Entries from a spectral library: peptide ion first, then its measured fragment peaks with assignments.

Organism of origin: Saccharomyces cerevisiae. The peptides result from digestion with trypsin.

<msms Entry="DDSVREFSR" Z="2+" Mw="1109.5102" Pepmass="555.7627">
<mz>231.060 262.152 269.120 289.103 290.092 300.081 326.189 327.171 367.170 371.152 397.217 409.216 425.232 440.271 452.214 467.277 495.263 499.253 503.232 538.258 538.781 547.252 560.920 586.271 594.323 602.306 615.314 616.310 634.302 635.304 651.335 659.323 659.374 660.312 662.376 674.306 675.315 677.335 702.303 706.342 719.331 724.367 727.836 734.346 734.386 751.354 776.402 804.371 821.374 841.427 845.436 862.465 880.457 890.408 890.448 908.411 938.408 941.407 953.414 954.440 977.470 995.488 1000.996 1110.516</mz>
<int>90 46 60 52 57 70 52 38 55 129 86 141 41 40 50 61 63 59 41 378 61 101 40 71 41 44 46 53 38 44 86 37 73 66 44 52 58 426 98 98 49 79 42 37 105 65 190 74 173 46 56 147 301 37 40 118 51 43 67 102 86 157 39 999</int>
<assignment>"b2" "y2" "" "" "a3" "b3-H2O" "" "" "" "" "y6++" "y3" "" "" "" "" "" "" "" "y4" "" "parent-NH3++" "" "" "" "" "" "" "" "" "" "" "" "" "" "a6" "" "y5-NH3" "b6" "" "" "" "" "" "" "" "y6-NH3" "" "" "" "" "" "y7" "" "" "" "" "" "" "" "y8-H2O" "y8" "" "parent"</assignment>
</msms>
P(correct): 99%

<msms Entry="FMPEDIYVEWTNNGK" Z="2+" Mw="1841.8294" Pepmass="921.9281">
<mz>251.125 275.100 318.179 342.132 384.162 392.184 399.168 403.178 415.194 421.203 427.218 432.216 434.224 455.218 473.174 476.229 489.240 499.204 505.197 516.247 525.733 526.228 531.226 533.268 566.368 573.254 578.263 584.269 587.754 590.285 592.312 601.271 618.277 675.303 679.306 685.294 686.319 689.349 701.325 718.351 719.347 720.371 721.327 722.862 788.910 830.365 832.366 846.394 848.392 860.392 894.908 910.071 928.484 929.438 933.453 947.460 948.442 973.579 1004.979 1032.468 1110.521 1223.623 1265.610 1312.655</mz>
<int>100 65 72 999 79 154 119 74 77 97 394 108 99 363 156 119 87 103 75 119 64 66 66 486 241 101 103 165 88 385 116 291 431 71 71 133 71 134 241 112 901 111 86 126 69 110 86 215 704 134 75 69 67 183 74 520 161 75 64 82 577 78 84 100</int>
<assignment>"a2" "" "y3" "internal-PED" "" "internal-DIY" "" "" "y4-NH3" "" "" "y4" "" "" "internal-MPED" "" "" "" "" "y5-NH3" "" "" "" "y5" "" "" "internal-YVEW" "" "" "" "" "" "internal-PEDIY" "" "" "" "" "" "" "" "y6" "" "" "" "" "" "" "" "y7" "" "" "" "" "y8-H2O" "" "y8" "" "" "" "" "y9" "" "" ""</assignment>
</msms>
P(correct): 99%